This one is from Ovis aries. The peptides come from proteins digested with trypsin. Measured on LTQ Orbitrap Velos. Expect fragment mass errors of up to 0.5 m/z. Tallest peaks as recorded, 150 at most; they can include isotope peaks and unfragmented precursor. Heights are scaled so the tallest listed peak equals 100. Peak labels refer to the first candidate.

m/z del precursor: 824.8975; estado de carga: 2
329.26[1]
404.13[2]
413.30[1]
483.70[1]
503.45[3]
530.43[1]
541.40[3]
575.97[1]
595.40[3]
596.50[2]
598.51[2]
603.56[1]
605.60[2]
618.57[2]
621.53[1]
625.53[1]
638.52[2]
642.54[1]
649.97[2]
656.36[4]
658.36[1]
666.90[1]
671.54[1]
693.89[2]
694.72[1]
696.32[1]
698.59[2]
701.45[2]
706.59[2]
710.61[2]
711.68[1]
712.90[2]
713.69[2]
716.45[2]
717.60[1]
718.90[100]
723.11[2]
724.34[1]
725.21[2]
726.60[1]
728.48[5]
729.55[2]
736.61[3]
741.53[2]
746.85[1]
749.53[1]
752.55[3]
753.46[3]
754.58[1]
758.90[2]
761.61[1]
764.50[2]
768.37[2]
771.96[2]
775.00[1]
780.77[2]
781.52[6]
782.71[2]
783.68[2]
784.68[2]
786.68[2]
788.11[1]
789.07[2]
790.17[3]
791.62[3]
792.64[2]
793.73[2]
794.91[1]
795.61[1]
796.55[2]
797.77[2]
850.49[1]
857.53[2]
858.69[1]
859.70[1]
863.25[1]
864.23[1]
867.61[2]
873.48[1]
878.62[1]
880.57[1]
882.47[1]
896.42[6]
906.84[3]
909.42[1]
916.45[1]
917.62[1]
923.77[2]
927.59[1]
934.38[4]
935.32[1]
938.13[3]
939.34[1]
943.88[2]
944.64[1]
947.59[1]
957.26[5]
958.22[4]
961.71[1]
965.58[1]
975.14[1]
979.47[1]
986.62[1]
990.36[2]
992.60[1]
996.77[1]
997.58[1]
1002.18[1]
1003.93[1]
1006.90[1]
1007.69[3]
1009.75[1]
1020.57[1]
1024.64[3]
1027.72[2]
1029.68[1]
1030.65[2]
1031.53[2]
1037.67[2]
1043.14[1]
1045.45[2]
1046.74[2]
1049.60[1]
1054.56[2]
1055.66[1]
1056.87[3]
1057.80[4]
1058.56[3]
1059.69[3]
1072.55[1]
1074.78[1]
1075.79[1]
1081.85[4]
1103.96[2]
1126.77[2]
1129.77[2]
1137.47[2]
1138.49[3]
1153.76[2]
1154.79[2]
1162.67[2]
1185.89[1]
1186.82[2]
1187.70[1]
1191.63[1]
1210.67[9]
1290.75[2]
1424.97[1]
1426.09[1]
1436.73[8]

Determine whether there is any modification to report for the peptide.
The answer is no.

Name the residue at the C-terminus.
Residue: lysine (K).

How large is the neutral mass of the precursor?
By the relation M = (m/z − 1.00728) × 2, M is 1647.780 Da.

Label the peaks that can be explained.
503.45 → y4
781.52 → y6
896.42 → y7
1024.64 → y8
1210.67 → y9
1436.73 → y11
718.90 → y11²⁺
753.46 → b6
736.61 → b6-NH3
754.58 → b6 isotope
782.71 → y6 isotope

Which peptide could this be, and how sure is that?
{"IVPEWQDYDQEVK": "99%"}

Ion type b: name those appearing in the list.
b6.